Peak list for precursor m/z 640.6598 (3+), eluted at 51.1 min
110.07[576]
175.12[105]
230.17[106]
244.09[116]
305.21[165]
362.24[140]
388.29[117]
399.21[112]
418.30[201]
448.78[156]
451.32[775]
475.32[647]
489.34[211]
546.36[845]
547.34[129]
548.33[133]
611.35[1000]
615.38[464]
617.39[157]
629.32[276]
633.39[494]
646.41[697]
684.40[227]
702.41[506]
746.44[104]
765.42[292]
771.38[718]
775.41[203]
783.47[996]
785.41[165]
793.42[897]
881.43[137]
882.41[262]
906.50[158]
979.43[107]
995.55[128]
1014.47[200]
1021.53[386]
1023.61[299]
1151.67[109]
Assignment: (tmtpro)-GIASC(cam)IDQC(cam)C(cam)K(tmtpro) 99%
Mods: a TMTpro tag on the N-terminus, carbamidomethylation on C5, carbamidomethylation on C9, carbamidomethylation on C10 and a TMTpro tag on K11 | Explained intensity: 58% | Bonds covered: 10 of 10 | From protein: Sorting nexin 7 (Snx7, F7EXP7) | Position in protein: 415-425 | Protein's organism: Rattus norvegicus
Peak labels: 451.32 y(1) | 611.35 y(2) | 771.38 y(3) | 1014.47 y(5) | 362.24 b(1) | 475.32 b(2) | 546.36 b(3) | 633.39 b(4) | 793.42 b(5) | 906.50 b(6) | 1021.53 b(7) | 881.43 y(4)-H2O | 882.41 y(4)-NH3 | 615.38 b(4)-H2O | 775.41 b(5)-H2O | 765.42 a(5) | 244.09 internal DQ | 305.21 intact tag

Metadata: Taxonomy: Rattus norvegicus. Sample details: material: hippocampus; time: aged (70 weeks old at start); tmt mix: ethanol gavage and water gavage rats; fraction: 4. Proteins were cut into peptides with trypsin. What were the spectra measured on? Q Exactive HF.